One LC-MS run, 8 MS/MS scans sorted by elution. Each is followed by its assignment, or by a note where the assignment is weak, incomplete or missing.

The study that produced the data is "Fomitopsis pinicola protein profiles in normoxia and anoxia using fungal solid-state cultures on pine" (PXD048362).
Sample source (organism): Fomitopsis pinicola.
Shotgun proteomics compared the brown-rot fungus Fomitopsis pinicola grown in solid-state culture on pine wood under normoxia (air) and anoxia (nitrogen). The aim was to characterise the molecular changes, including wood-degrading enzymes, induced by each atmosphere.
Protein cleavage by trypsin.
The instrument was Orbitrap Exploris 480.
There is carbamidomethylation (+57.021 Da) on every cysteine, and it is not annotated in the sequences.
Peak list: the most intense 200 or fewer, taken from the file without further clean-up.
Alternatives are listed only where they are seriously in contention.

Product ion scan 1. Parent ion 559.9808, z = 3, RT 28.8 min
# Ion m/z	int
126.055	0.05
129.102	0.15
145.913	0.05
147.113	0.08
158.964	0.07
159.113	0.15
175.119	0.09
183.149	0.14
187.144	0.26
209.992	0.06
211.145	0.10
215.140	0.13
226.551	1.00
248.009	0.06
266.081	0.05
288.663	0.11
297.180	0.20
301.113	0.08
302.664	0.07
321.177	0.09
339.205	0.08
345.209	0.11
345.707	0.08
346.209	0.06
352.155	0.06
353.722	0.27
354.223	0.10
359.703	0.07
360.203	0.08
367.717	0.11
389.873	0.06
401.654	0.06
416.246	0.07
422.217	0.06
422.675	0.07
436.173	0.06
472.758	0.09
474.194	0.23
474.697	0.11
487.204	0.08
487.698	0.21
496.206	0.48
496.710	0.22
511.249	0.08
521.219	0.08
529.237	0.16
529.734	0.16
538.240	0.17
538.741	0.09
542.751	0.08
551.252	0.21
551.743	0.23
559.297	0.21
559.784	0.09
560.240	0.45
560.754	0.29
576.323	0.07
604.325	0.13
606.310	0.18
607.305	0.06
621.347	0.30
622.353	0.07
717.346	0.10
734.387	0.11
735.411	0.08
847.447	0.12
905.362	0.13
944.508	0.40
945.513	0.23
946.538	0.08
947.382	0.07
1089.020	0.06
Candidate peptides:
  AKHGNIIPIQGDISSK	strong
Molecular formula: C73H124N22O23 | Explained intensity: 24% | Cleavages seen: 6 of 15 | Neutral mass: 1676.921 Da | Order not fixed by the main ion series: A1-I6, I9-Q10, G11-I13
Annotation:
129.102,y1-H2O+
147.113,y1+
301.113,int(QGD)
302.664,b6-NH3++
321.177,y3+
339.205,int(PIQ)
367.717,b7++
416.246,b8++
422.217,int(HGNI)
472.758,y9++
511.249,int(PIQGD)
604.325,b6-NH3+
606.310,y6+
621.347,b6+
622.353,b6+ 13C
717.346,y7-NH3+
847.447,y8+
944.508,y9+
945.513,y9+ 13C

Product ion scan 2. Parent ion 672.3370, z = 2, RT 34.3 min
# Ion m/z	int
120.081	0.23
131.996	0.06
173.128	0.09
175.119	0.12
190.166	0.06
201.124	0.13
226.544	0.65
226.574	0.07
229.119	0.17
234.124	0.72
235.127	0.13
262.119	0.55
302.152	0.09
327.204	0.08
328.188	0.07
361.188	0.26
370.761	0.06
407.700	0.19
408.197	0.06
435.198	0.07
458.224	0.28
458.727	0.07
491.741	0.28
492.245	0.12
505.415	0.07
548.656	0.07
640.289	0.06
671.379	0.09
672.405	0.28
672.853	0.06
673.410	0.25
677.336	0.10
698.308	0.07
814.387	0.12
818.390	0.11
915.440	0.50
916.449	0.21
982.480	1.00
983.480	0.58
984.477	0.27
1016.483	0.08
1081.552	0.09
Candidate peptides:
  NFVPAHEMIER via the M+1 peak	strong
Molecular formula: C59H91N17O17S | Explained intensity: 56% | Cleavages seen: 5 of 10 | Neutral mass: 1342.659 Da (M+1 peak) | Order not fixed by the main ion series: N1-F2, P4-A5, E7-E10
Annotation:
120.081,imm(F)
175.119,y1+
234.124,a2+
235.127,a2+ 13C
262.119,b2+
361.188,b3+
407.700,y6++
435.198,int(PAHE)
491.741,y8++
492.245,y8++ 13C
677.336,y5+
814.387,y6+
982.480,y8+
983.480,y8+ 13C
984.477,y8+ 13C2
1081.552,y9+

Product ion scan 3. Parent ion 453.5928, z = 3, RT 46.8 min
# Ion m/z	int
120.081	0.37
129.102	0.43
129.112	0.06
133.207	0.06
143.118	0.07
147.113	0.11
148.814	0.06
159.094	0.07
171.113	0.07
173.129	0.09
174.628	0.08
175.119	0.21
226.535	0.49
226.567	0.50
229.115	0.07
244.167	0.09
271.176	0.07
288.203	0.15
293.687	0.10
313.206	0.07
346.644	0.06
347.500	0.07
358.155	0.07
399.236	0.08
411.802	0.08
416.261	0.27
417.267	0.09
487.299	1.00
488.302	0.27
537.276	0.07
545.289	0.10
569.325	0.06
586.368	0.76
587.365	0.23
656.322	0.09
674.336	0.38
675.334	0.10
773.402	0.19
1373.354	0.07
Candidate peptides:
  TSKIDEVVAQVR(+14.02)	very weak
Neutral mass: 1357.757 Da
Annotation:
143.118,int(VA-CO)
159.094,b3++
171.113,int(VA)
271.176,y2-NH3+
288.203,y2+
293.687,y5++
399.236,y3-NH3+
416.261,y3+
417.267,y3+ 13C
487.299,y4+
488.302,y4+ 13C
545.289,b5+
586.368,y5+
656.322,b6-H2O+
674.336,b6+
675.334,b6+ 13C
773.402,b7+

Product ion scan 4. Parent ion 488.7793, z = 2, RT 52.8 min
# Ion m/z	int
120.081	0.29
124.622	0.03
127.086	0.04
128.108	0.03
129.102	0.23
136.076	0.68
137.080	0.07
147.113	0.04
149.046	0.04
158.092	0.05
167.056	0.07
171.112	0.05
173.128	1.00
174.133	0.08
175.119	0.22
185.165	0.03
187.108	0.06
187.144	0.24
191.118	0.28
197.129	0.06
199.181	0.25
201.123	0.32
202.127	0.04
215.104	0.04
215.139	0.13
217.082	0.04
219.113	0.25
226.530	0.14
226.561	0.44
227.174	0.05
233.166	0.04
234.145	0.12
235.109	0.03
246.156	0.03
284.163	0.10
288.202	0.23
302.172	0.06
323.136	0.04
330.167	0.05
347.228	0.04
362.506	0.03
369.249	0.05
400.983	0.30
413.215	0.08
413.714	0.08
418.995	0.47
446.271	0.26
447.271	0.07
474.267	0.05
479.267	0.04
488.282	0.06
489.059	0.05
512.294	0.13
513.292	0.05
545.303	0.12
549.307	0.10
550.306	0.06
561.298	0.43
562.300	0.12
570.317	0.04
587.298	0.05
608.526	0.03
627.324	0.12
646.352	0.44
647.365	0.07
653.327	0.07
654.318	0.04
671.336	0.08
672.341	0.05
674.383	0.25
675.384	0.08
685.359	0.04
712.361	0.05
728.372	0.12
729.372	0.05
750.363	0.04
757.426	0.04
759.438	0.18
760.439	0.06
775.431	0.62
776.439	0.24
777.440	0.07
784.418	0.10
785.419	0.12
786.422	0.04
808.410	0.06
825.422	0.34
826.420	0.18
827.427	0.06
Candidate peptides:
  SLTLDSLAR via the M+1 peak	very strong
Molecular formula: C41H74N12O15 | Explained intensity: 34% | Cleavages seen: 6 of 8 | Neutral mass: 975.544 Da (M+1 peak) | Order not fixed by the main ion series: S1-L2, S6-L7
Annotation:
158.092,y1-NH3+
173.128,a2+
174.133,a2+ 13C
175.119,y1+
201.123,b2+
202.127,b2+ 13C
246.156,y2+
284.163,b3-H2O+
302.172,b3+
330.167,int(TLD)
446.271,y4+
447.271,y4+ 13C
479.267,precursor-H2O++
561.298,y5+
562.300,y5+ 13C
674.383,y6+
675.384,y6+ 13C
757.426,y7-H2O+
775.431,y7+
776.439,y7+ 13C
777.440,y7+ 13C2

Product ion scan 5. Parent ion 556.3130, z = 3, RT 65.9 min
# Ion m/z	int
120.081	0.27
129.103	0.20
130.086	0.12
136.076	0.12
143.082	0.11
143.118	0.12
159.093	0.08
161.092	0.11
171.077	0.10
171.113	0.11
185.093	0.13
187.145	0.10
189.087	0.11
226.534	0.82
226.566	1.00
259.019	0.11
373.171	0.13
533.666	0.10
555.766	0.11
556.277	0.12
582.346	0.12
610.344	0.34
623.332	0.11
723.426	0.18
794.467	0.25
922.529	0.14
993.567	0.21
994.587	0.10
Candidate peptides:
  STTTIGLAQALGAHLGR	strong
Molecular formula: C71H123N23O23 | Explained intensity: 31% | Cleavages seen: 7 of 16 | Neutral mass: 1665.917 Da | Order not fixed by the main ion series: S1-T2, T3-I5, G6-L7, G12-R17
Annotation:
161.092,a2+
171.077,b2-H2O+
189.087,b2+
373.171,b4-H2O+
582.346,y12++
610.344,y6+
723.426,y7+
794.467,y8+
922.529,y9+
993.567,y10+

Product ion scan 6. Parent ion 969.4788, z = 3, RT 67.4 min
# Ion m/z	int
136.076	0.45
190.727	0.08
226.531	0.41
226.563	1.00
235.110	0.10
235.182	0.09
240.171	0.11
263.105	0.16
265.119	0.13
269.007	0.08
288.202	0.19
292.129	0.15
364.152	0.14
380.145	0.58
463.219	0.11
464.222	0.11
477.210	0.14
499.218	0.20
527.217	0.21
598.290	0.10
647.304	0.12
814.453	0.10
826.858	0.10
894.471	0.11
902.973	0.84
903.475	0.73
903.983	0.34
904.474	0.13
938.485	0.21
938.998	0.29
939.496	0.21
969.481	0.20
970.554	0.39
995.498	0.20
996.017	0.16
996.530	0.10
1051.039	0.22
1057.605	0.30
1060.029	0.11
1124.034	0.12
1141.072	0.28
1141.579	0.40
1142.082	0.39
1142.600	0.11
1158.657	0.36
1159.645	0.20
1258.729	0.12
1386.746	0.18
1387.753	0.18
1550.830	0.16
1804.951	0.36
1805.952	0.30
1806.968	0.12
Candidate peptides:
  YTDFVYQNAPGTYEVTSPTNKIEVR(+14.02)	very weak
  YTDFVYQNAPGTYEVTSPTNKIE(+14.02)VR	very weak
  YTDFVYQNAPGTYEVTSPTNK(+14.02)IEVR	very weak
Neutral mass: 2905.415 Da
Annotation (top candidate):
136.076,imm(Y)
263.105,int(DF)
265.119,b2+
288.202,y2+
292.129,int(YQ)
364.152,int(TDF)
380.145,b3+
463.219,int(TDFV)
477.210,int(YQNA)
499.218,a4+
527.217,b4+
647.304,int(PGTYEV)
894.471,y16-NH3++
902.973,y16++
903.475,y16++ 13C
903.983,y16++ 13C2
938.485,y17++
969.481,precursor+++
995.498,y18++
1051.039,y19-NH3++
1057.605,y9+
1141.072,y20++
1141.579,y20++ 13C
1142.082,y20++ 13C2
1158.657,y10+
1386.746,y12+
1387.753,y12+ 13C
1804.951,y16+
1805.952,y16+ 13C
1806.968,y16+ 13C2

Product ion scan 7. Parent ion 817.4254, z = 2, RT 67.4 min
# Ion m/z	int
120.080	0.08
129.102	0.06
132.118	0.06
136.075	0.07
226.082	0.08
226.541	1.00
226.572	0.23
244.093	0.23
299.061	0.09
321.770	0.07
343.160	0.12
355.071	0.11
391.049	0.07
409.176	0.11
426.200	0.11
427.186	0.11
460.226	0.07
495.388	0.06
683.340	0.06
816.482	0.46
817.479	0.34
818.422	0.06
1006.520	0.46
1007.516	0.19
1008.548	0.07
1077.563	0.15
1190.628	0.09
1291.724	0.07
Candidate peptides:
  QDVTLAPNASTELFK	strong
Molecular formula: C72H116N18O25 | Explained intensity: 36% | Cleavages seen: 5 of 14 | Neutral mass: 1632.836 Da | Order not fixed by the main ion series: Q1-D2, P7-K15
Annotation:
120.080,imm(F)
129.102,y1-H2O+
226.082,b2-H2O+
244.093,b2+
343.160,b3+
426.200,b4-H2O+
427.186,b4-NH3+
1006.520,y9+
1007.516,y9+ 13C
1077.563,y10+
1190.628,y11+

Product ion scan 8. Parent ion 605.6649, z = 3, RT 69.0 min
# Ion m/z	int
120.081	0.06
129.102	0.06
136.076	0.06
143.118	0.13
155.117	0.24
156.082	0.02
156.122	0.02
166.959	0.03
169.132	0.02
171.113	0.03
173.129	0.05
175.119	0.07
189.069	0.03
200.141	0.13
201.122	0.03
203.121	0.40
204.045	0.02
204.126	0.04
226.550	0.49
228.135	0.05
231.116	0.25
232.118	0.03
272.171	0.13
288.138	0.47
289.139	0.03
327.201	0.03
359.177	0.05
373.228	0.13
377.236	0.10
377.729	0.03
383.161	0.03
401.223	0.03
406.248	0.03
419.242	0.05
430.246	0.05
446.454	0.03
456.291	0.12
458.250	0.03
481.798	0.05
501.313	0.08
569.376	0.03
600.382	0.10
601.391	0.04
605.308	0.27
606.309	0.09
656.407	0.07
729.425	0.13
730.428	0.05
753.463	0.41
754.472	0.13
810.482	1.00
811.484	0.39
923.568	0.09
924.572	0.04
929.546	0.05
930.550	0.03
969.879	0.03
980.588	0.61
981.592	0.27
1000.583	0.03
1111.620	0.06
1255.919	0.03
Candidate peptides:
  NIAQNSSVASIEVVINR via the M+1 peak	strong
Molecular formula: C76H132N24O27 | Explained intensity: 9% | Cleavages seen: 7 of 16 | Neutral mass: 1813.973 Da (M+1 peak) | Order not fixed by the main ion series: N1-I2, A3-V8, S10-I11, V14-N16
Annotation:
175.119,y1+
200.141,a2+
228.135,b2+
501.313,y4+
600.382,y5+
729.425,y6+
730.428,y6+ 13C
929.546,y8+
930.550,y8+ 13C
1000.583,y9+